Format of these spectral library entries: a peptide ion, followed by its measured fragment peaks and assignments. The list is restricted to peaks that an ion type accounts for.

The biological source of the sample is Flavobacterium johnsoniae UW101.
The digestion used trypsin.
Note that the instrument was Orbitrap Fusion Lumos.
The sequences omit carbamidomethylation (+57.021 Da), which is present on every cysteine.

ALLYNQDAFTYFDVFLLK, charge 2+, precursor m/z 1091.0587
157.1325 42 a2
185.1274 100 b2
219.1111 9 internal AF
243.1076 14 internal NQ
249.1218 11 internal FT
249.1590 35 internal LY-CO
260.1956 32 y2
261.1577 12 internal FL
277.1529 14 internal LY
278.1121 16 internal YN
298.2112 49 b3
358.1331 19 internal NQD
362.1689 24 internal FDV
373.2791 29 y3
426.1640 15 internal YFD
429.1716 9 internal NQDA
520.3473 46 y4
521.1951 11 internal YNQD
527.2109 23 internal TYFD
619.4179 19 y5
734.4422 20 y6
881.5083 26 y7
1044.5725 20 y8
1145.6102 32 y9
1292.6877 18 y10
1478.7535 13 y12
1479.7614 15 y12 iso1
Confidence in the match: 99%

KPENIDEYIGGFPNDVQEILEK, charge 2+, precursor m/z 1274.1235
212.1019 14 internal PN
226.1540 19 b2
227.1013 13 internal PE
228.1325 12 internal NI
243.1326 20 internal EI
258.1069 27 internal QE
258.1432 35 y2-H2O
276.1538 29 y2
327.1285 75 internal PND
337.1856 29 b3-H2O
341.1440 32 internal PEN
355.1956 15 b3
357.1752 18 internal ENI
371.1913 16 internal QEI
389.2375 45 y3
426.1963 44 internal PNDV
452.2119 19 b4-NH3
454.2276 19 internal PENI
472.2013 17 internal ENID
502.3206 31 y4
554.2543 37 internal PNDVQ
554.3272 21 a5
565.2966 9 b5-NH3
569.2547 21 internal PENID
582.3214 22 b5
631.3629 28 y5
683.2971 49 internal PNDVQE
697.3480 36 b6
698.2955 17 internal PENIDE
742.4008 12 y6-NH3
759.4200 23 y6
826.3900 31 b7
858.4866 30 y7
961.4539 15 a8
971.4441 12 b8-H2O
989.4523 56 b8
1074.5374 18 a9
1102.5345 60 b9
1159.5627 14 b10
1184.6080 68 y10
1216.5769 26 b11
1335.6476 15 a12
1345.6292 15 b12-H2O
1346.6229 20 b12-NH3
1363.6444 100 b12
1388.7083 10 y12
1445.7152 37 y13
1558.8019 10 y14
1559.7926 11 y14 iso1
1689.7627 14 b15
Confidence in the match: 99%

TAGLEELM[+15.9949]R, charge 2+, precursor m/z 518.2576
101.0701 8 internal AG-CO
102.0540 2 immonium E
129.0649 2 internal AG
143.1169 16 internal GL-CO
145.0962 95 a2
171.1117 7 internal GL
173.0910 44 b2
175.1179 13 y1
212.1018 4 b3-H2O
215.1380 2 internal LE-CO
230.1123 37 b3
241.0813 2 internal EE-H2O
242.1492 2 internal AGL
243.1327 3 internal LE
258.1555 2 y2-CH4SO
259.0901 2 internal EE
300.1543 2 internal GLE
305.1260 2 y2-NH3
315.2013 10 a4
322.1529 5 y2
338.1584 3 y5-H2O(2+)
343.1949 3 b4
371.2380 8 y3-CH4SO
435.2358 10 y3
500.2799 20 y4-CH4SO
564.2773 22 y4
629.3212 46 y5-CH4SO
675.3081 5 y5-H2O
693.3187 47 y5
742.4047 12 y6-CH4SO
799.4250 100 y7-CH4SO
806.4020 9 y6
845.4162 2 y7-H2O
863.4223 59 y7
870.4610 10 y8-CH4SO
934.4595 5 y8
Confidence in the match: 99%

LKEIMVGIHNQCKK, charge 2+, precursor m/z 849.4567
147.1118 8 y1
215.1380 10 internal EI-CO
240.1327 9 internal KE-H2O
242.1851 39 b2
243.1329 19 internal EI
252.1083 6 internal HN
258.1443 11 internal KE
275.2070 8 y2
288.1360 6 internal MVG
289.1324 11 internal CK
353.2164 16 b3-H2O
356.1621 9 internal EIM-H2O
371.2271 86 b3
374.1723 12 internal EIM
401.2222 6 internal IMVG
422.2105 6 internal GIHN
435.2361 10 y3
456.3159 7 a4
484.3096 13 b4
502.2668 11 internal KEIM
540.1973 9 internal HNQC
563.2962 7 y4
615.3517 9 b5
660.3121 7 y5-NH3
664.3490 8 y11(2+)
677.3358 43 y5
714.4155 8 b6
719.8607 6 y12-H2O(2+)
728.8679 9 y12(2+)
792.9171 6 y13(2+)
814.3935 58 y6
884.5209 9 b8
927.4759 10 y7
967.4723 11 y8-NH3
984.4977 100 y8
1083.5642 63 y9
1197.5831 11 y10-NH3
1214.6055 60 y10
1327.6859 29 y11
1438.7148 6 y12-H2O
1439.7203 9 y12-H2O iso1
1456.7316 16 y12
1457.7311 17 y12 iso1
Confidence in the match: 99%

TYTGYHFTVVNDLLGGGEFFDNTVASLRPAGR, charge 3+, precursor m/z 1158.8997
175.1179 12 y1
237.1222 62 a2
257.1383 18 internal HF-CO
265.1168 23 b2
285.1332 30 internal HF
301.1282 10 internal YH
329.1440 11 internal VND
343.1595 9 internal NDL
358.1492 14 internal GYH
400.2284 61 y4
405.1749 20 b4-H2O
423.1855 13 b4
459.1966 13 internal TGYH
568.2373 8 b5-H2O
571.3224 80 y11(2+)
695.3109 31 a6
705.2957 21 b6-H2O
723.3058 40 b6
739.4173 14 y7-NH3
775.9033 20 y14(2+)
810.4535 27 y8-NH3
827.4793 9 y8
842.3785 17 a7
852.3617 9 b7-H2O
870.3731 27 b7
897.4450 12 y17(2+)
909.5220 12 y9-NH3
925.9554 31 y18(2+)
953.4088 12 b8-H2O
971.4204 19 b8
982.4969 21 y19(2+)
1039.0387 86 y20(2+)
1052.4769 16 b9-H2O
1070.4883 15 b9
1096.5521 17 y21(2+)
1124.6129 18 y11-NH3
1141.6357 64 y11
1145.0615 9 y22-NH3(2+)
1153.5703 58 y22(2+)
1169.5548 12 b10
1203.1056 62 y23(2+)
1239.6345 14 y12-NH3
1252.6385 37 y24(2+)
1294.6565 20 y25-NH3(2+)
1303.1630 99 y25(2+)
1367.6932 12 y26-H2O(2+)
1368.1913 24 y26-NH3(2+)
1376.6957 100 y26(2+)
1386.7019 11 y13-NH3
1398.6212 13 b12
1445.2253 38 y27(2+)
1533.7690 9 y14-NH3
1555.2684 11 y29(2+)
1605.7910 8 y30(2+)
1833.8734 15 y18-NH3
Confidence in the match: 99%